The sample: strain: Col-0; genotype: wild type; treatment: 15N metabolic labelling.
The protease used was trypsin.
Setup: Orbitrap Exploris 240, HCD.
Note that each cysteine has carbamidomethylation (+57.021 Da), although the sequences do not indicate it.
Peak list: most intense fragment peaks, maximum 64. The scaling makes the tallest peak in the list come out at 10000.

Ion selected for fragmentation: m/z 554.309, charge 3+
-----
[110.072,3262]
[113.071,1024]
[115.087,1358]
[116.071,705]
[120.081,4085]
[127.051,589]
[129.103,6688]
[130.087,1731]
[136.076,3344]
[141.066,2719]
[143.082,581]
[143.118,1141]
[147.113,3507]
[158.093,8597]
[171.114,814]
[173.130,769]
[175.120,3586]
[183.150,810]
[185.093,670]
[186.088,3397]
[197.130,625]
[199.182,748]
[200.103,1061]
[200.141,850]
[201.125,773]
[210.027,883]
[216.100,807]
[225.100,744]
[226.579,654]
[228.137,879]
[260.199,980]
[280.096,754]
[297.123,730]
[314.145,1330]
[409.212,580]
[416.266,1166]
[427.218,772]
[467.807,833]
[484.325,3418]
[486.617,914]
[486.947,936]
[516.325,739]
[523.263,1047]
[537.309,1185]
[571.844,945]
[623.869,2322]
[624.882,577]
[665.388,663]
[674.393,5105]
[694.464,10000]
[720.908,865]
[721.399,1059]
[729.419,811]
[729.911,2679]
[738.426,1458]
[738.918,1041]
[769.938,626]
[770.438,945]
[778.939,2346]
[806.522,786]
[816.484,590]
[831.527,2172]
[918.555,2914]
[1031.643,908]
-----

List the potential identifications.
NAQTSQLSHPLPVLR (confidence 99%)

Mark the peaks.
{"694.464": "y6+", "158.093": "a2+", "674.393": "y12++", "175.120": "y1+", "484.325": "y4+", "186.088": "b2+", "110.072": "immonium H", "918.555": "y8+", "729.911": "y13-NH3++", "623.869": "y11++", "831.527": "y7+", "738.426": "y13++", "314.145": "b3+", "416.266": "y7++", "200.103": "internal AQ", "571.844": "y10-NH3++", "1031.643": "y9+", "729.419": "y13-H2O++", "216.100": "internal SQ", "201.125": "internal LS", "173.130": "internal LS-CO", "225.100": "internal SH", "516.325": "y9++", "297.123": "b3-NH3+", "665.388": "y12-H2O++", "197.130": "internal PV"}

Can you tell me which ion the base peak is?
The m/z 694.464 peak is y6+, meaning the last 6 residues (PLPVLR), charge 1+.